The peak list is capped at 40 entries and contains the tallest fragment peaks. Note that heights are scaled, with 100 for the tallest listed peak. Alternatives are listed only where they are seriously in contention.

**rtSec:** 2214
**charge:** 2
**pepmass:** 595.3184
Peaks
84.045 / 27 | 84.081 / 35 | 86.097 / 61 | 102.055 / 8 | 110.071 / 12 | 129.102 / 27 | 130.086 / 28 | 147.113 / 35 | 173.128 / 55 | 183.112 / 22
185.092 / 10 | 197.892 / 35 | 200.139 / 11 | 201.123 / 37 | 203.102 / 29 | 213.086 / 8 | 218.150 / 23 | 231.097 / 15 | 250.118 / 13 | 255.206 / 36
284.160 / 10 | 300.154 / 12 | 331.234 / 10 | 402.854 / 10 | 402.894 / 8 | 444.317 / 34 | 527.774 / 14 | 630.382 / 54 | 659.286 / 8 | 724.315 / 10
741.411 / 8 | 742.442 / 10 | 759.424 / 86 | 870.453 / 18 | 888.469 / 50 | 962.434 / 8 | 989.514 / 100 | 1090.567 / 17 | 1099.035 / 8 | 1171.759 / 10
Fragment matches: 147.113 [y_1]; 218.150 [y_2]; 331.234 [y_3]; 444.317 [y_4]; 630.382 [y_6]; 759.424 [y_7]; 888.469 [y_8]; 989.514 [y_9]; 1090.567 [y_10]; 201.123 [b_2]; 129.102 [y_1-H2O]; 130.086 [y_1-NH3]; 200.139 [y_2-H2O]; 741.411 [y_7-H2O]; 870.453 [y_8-H2O]; 183.112 [b_2-H2O]; 284.160 [b_3-H2O]; 173.128 [a_2]; 185.092 [TT-H2O internal]; 203.102 [TT internal]; 213.086 [TE-H2O internal]; 231.097 [TE internal]; 300.154 [GEL internal]; 84.045 [E-H2O immonium]; 84.081 [K-NH3 immonium]; 86.097 [L/I immonium]; 102.055 [E immonium]
Candidates: {"VTTEEGELLAK": "confident, 99%"}
Modifications: none
Calculated monoisotopic mass: 1188.6238 Da
Precursor mass error: -1.3 ppm
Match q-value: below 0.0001
Observed mass: 1188.622 Da

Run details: Sample species: Schistosoma mansoni. Sample details: material: esophageal fragment of adult worm; time: adult, 45 days after mouse infection. The digesting enzyme was trypsin. Source instrument: Q Exactive HF.